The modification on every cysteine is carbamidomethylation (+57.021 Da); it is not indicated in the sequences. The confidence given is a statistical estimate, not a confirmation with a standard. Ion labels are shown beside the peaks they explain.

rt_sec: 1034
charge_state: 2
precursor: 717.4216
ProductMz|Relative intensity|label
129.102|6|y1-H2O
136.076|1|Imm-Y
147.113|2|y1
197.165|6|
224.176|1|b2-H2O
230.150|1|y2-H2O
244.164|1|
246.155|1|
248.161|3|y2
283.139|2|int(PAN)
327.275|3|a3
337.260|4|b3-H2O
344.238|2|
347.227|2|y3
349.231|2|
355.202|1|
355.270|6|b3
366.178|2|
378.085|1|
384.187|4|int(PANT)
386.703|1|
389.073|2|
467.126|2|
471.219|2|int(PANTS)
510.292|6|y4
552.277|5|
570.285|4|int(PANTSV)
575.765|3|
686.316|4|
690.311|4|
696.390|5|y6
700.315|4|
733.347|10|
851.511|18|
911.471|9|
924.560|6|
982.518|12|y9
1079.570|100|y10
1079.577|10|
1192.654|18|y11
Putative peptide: KILPANTSVYVTK (almost certain)
Calculated mass: 1432.8290 Da
Error: -0.2 ppm
Matched intensity: 66%
Cleavages seen: 8 of 12
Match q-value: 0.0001
Source protein: Uncharacterized protein (CHLRE_06g272850v5, A8HVP7)
Position in protein: 76-88
Precursor neutral mass: 1432.829 Da
Residues whose order the peaks leave open: K1-I2, A5-T7, S8-V9

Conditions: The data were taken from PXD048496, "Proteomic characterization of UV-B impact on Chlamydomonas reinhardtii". Source organism: Chlamydomonas reinhardtii. The study examines how UV-B exposure changes the proteome of the green alga Chlamydomonas reinhardtii, with attention to photoprotection and light-harvesting complex proteins. Cells were exposed to UV-B or kept under a UV-B-blocking filter, both under dim white light, for 16 h, in three biological replicates each. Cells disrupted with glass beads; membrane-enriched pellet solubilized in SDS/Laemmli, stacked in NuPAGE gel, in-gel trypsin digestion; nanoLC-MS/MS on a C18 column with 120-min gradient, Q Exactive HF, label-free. The sample: material: cells, membrane-enriched pellet; treatment: UV-B; time: 16 h; medium: High Salt Medium. Proteolysis was carried out with trypsin. The spectra were recorded on Q Exactive HF.